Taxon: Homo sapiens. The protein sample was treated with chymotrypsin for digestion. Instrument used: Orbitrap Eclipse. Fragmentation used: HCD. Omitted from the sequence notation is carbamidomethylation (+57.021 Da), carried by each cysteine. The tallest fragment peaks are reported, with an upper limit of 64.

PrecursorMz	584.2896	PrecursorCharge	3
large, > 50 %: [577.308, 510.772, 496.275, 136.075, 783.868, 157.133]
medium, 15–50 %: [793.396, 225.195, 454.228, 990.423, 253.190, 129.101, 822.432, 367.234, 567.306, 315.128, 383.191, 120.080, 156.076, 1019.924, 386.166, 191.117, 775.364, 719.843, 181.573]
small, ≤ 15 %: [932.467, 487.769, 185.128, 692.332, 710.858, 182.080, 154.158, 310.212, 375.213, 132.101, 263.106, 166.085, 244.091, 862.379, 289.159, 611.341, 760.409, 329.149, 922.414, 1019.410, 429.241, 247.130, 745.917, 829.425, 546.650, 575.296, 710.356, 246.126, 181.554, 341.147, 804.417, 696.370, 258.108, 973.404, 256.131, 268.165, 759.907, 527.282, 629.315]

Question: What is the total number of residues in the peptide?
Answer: A total of 15 residues.

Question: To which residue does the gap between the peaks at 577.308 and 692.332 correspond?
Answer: For a gap of 115.024, the match is aspartate (D), with residue mass 115.027.

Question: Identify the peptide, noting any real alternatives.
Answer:
1. AIQCRVTTEDPARSF (confidence 99%)

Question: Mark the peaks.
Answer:
120.080: immonium F
157.133: a2
166.085: y1
185.128: b2
289.159: y5²⁺
577.308: y5
629.315: b5
692.332: y6
719.843: y12²⁺
783.868: y13²⁺
793.396: b14²⁺
829.425: b7
922.414: y8

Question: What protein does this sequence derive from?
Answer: Pyruvate carboxylase, mitochondrial (PC, P11498), residues 373 to 387.